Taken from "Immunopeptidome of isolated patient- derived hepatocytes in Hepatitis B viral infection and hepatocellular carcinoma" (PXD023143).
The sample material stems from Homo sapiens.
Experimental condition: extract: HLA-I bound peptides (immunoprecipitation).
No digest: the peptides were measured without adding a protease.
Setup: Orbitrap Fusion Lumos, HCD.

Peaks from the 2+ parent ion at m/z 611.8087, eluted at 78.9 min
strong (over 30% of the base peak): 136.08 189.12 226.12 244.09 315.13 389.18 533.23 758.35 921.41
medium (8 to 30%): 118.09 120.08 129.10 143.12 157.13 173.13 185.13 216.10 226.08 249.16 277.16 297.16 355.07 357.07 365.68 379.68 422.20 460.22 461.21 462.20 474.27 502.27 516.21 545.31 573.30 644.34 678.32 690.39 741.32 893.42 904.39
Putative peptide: NEAFAPQYLAV [confident, 99%]
PTMs: none | Elemental formula: C57H83N13O17 | Monoisotopic mass: 1221.6030 Da | Explained intensity: 82% | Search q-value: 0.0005 | Protein: 3-ketoacyl-CoA thiolase, mitochondrial (ACAA2, P42765) | Location: 320-330 | Species: Homo sapiens | Observed mass: 1221.603 Da | Residues whose order the peaks leave open: N1-E2, P6-Q7
Peaks accounted for:
y1	118.09
immonium F	120.08
immonium Y	136.08
internal LA-CO	157.13
internal LA	185.13
y2	189.12
a2	216.10
b2-H2O	226.08
internal PQ	226.12
b2	244.09
internal YL-CO	249.16
internal YL	277.16
internal APQ	297.16
b3	315.13
internal PQY	389.18
internal APQY	460.22
b4	462.20
internal PQYL	502.27
b5-NH3	516.21
b5	533.23
internal PQYLA	573.30
y6	690.39
b7-NH3	741.32
b7	758.35
a8	893.42
b8-NH3	904.39
b8	921.41